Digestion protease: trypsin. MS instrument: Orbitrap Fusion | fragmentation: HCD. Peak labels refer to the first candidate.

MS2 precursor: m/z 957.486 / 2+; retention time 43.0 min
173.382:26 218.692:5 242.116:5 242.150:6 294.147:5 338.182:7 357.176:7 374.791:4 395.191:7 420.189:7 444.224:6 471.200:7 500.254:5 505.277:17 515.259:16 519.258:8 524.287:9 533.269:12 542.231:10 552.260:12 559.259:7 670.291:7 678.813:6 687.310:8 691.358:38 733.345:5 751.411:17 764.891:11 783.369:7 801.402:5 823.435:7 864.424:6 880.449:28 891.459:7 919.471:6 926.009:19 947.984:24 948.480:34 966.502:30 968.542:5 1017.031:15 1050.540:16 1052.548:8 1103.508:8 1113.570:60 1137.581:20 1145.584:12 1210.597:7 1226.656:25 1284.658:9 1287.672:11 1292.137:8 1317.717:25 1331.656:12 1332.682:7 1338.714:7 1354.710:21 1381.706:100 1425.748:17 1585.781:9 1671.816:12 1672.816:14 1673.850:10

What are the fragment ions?
b3	242.150
y2	294.147
a6	505.277
b6-H2O	515.259
y4-NH3	519.258
b6	533.269
y13++	691.358
y14++	764.891
y7	823.435
b9	864.424
y8	880.449
p-H2O++	948.480
y10	1050.540
y11	1137.581
y12	1284.658
y13	1381.706
y15	1585.781
y16	1672.816

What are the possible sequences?
GIASGFPFSGIGSSLEIM(ox)K (99%)
Likely also present: QLDMAQIFSQGGISVYR, charge 2, m/z 956.98; its peaks: y2 338.182, b3 357.176, b6 687.310, y7 751.411, y9 966.502, y10 1113.570, y11 1226.656, y12 1354.710, y13 1425.748, y15 1671.816